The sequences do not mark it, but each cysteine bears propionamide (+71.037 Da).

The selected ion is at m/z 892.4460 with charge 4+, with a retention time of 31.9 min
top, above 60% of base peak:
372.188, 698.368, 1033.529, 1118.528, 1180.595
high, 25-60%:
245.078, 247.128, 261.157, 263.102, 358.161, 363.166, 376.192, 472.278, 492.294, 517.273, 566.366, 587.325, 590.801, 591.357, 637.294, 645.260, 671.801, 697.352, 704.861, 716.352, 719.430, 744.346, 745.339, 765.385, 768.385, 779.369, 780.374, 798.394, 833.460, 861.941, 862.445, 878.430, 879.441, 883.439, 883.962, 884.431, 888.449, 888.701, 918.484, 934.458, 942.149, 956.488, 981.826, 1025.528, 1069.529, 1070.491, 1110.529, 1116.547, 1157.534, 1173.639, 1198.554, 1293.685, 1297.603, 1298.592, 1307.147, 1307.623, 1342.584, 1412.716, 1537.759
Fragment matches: {"b3": 363.166, "y3-17": 376.192, "y4": 492.294, "y10^2": 587.325, "y5": 591.357, "b11-17^2": 671.801, "a6": 716.352, "y6": 719.430, "b6": 744.346, "y7": 833.460, "y14^2": 861.941, "y14^2+i": 862.445, "y15^2": 918.484, "y17^2": 1025.528, "y10": 1173.639, "y22^2": 1307.147}
Peptide: FSQMLHPIFEEASDVIKEEYPDKNQVVFAR - 90%
PTMs: none
Formula: C162H244N40O49S
Theoretical neutral mass: 3565.7552 Da
Matched intensity: 23%
From protein: Endoplasmic reticulum resident protein 44 (Erp44, Q9D1Q6)
Protein's organism: Mus musculus
Observed mass: 3565.755 Da

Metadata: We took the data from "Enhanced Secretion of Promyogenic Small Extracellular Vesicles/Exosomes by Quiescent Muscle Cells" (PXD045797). The sample was sourced from Mus musculus. Conditions of this sample: strain: C2C12A2 myoblast subclone; material: small extracellular vesicles (exosomes) from culture supernatant; extract: ultracentrifugation exosome pellet, SDS-PAGE in-gel trypsin digest. Proteolytic enzyme: trypsin. The mass spectrometer used was Orbitrap Exploris 240, with HCD as the fragmentation method.